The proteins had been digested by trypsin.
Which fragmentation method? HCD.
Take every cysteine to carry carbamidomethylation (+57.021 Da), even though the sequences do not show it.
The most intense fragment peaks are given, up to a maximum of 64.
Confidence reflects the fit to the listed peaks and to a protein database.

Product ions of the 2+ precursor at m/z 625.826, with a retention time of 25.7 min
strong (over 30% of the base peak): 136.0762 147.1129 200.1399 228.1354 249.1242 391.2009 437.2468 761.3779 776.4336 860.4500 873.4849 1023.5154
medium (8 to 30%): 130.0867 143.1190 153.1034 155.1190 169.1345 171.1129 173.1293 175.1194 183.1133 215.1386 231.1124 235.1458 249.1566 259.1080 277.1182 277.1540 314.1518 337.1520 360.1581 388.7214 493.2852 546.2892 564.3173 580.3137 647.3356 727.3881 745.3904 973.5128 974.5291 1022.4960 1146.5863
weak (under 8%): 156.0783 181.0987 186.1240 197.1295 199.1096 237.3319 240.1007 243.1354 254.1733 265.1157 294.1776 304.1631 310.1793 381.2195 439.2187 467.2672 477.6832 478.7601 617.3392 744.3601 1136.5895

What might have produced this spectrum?
NLYVNTLEER - very high, 99%

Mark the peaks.
200.1399 is a2 | 136.0762 is imm. Y | 1023.5154 is y8 | 860.4500 is y7 | 761.3779 is y6 | 228.1354 is b2 | 391.2009 is b3 | 175.1194 is y1 | 647.3356 is y5 | 546.2892 is y4 | 1136.5895 is y9 | 304.1631 is y2 | 744.3601 is y6-NH3